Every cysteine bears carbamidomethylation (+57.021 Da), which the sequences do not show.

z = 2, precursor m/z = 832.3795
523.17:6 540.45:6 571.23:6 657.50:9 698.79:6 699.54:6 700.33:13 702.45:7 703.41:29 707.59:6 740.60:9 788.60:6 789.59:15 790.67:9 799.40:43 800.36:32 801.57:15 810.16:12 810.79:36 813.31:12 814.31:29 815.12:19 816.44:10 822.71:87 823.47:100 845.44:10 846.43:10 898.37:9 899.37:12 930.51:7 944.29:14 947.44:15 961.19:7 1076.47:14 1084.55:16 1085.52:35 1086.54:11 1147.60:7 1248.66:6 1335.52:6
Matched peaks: 540.45 y5; 703.41 y6 +Y; 816.44 y7 +I; 947.44 y8 +M; 1076.47 y9 +E; 1147.60 y10 +A; 961.19 b8; 523.17 y5-NH3; 799.40 y7-NH3; 930.51 y8-NH3; 571.23 b5-NH3; 700.33 b6-NH3; 944.29 b8-NH3; 823.47 precursor-H2O^2+
Shortlist:
1) QMQEAEMIYQAGMK(+6) [99%]
Error: -4.0 ppm
Intensity explained: 39%
Cleavages seen: 6 of 13
From protein: Protein sel-1 homolog 1 (Sel1l, Q9Z2G6)
Position in protein: 175-188
Taxon: Mus musculus
Observed mass: 1662.744 Da

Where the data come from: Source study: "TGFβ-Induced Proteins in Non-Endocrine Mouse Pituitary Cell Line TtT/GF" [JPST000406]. Taxon: Mus musculus. Experimental condition: strain: TtT/GF; material: cultured cells; silac mix: vehicle (light) and TGFβ (heavy); fraction: fraction 4. The proteins underwent trypsin digestion. Mass spectrometer: LTQ Orbitrap. Fragment masses are of low resolution, good to about 0.5 m/z.